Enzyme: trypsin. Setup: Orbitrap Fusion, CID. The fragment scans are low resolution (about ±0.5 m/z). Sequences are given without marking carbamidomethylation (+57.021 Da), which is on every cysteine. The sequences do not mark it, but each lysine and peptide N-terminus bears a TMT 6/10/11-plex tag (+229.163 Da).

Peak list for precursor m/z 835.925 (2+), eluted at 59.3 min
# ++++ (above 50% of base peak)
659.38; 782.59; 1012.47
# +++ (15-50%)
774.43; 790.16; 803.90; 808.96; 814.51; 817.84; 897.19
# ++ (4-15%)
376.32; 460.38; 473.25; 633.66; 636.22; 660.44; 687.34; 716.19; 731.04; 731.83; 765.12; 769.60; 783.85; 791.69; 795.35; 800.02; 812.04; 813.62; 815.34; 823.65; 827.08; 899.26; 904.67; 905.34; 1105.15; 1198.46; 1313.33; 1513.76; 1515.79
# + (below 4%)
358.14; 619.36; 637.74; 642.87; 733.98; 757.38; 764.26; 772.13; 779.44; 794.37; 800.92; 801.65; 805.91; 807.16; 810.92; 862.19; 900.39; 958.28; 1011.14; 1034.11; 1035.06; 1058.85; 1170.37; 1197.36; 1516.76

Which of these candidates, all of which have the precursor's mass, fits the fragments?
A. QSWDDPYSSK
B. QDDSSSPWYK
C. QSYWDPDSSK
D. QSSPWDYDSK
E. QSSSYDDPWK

Answer: E, QSSSYDDPWK. Count of matched b and y ions: 5 for A, 5 for B, 4 for C, 4 for D and 9 for E.

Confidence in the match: 0.99
Peak labels:
| m/z | ion |
|---|---|
| 376.32 | y1+ |
| 659.38 | y3+ |
| 774.43 | y4+ |
| 619.36 | b4+ |
| 782.59 | b5+ |
| 1012.47 | b7+ |
| 757.38 | y4-NH3+ |
| 827.08 | p-H2O++ |
| 660.44 | y3+ 13C |